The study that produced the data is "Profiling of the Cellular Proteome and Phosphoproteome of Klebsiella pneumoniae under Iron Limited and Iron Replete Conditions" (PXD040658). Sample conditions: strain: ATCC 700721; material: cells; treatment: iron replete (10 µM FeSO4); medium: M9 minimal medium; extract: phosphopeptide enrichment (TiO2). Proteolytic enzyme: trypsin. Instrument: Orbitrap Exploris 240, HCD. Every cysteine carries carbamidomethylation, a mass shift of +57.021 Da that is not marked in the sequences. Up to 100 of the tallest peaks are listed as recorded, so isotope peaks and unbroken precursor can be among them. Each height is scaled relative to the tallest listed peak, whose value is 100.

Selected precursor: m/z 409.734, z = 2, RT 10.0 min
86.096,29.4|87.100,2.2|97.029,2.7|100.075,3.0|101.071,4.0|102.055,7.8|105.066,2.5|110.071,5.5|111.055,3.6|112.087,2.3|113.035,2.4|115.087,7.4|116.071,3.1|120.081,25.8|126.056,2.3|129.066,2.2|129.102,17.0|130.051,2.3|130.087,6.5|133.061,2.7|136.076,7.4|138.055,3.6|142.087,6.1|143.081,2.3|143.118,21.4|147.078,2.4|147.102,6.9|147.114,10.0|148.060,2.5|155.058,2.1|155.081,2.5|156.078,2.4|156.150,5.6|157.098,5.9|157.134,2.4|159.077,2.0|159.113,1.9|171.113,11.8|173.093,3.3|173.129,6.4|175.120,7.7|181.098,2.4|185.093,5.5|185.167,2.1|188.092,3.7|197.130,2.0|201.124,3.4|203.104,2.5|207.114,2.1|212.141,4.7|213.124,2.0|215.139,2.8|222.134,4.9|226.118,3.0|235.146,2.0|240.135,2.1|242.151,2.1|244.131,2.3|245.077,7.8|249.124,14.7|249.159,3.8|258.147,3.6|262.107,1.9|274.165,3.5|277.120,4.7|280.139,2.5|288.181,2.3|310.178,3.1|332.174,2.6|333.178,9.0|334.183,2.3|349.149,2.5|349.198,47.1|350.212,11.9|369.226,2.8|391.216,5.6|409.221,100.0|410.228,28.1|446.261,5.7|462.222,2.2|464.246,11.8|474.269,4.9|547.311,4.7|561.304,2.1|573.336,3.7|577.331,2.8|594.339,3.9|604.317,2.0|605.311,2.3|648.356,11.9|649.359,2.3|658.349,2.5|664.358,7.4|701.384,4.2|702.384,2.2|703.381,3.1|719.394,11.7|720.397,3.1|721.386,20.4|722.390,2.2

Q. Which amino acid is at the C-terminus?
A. Lysine, symbol K.

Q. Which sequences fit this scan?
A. {"VATTIGEK": "99%"}

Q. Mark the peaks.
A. imm L/I = 86.10; imm L/I iso1 = 87.10; imm E = 102.06; y1-H2O+ = 129.10; y1-NH3+ = 130.09; a2+ = 143.12; y1+ = 147.11; b2+ = 171.11; y2-H2O+ = 258.15; y3+ = 333.18; y3+ iso1 = 334.18; y4+ = 446.26; y5+ = 547.31; y6+ = 648.36; y6+ iso1 = 649.36; y7-H2O+ = 701.38; y7-H2O+ iso1 = 702.38; y7+ = 719.39; y7+ iso1 = 720.40
Likely co-fragmented peptide: VGSITTSR, charge 2, m/z 410.73; its peaks: b2+ = 157.10; y1+ = 175.12; b3+ = 244.13; y4+ = 464.25; y5+ = 577.33; y7+ = 721.39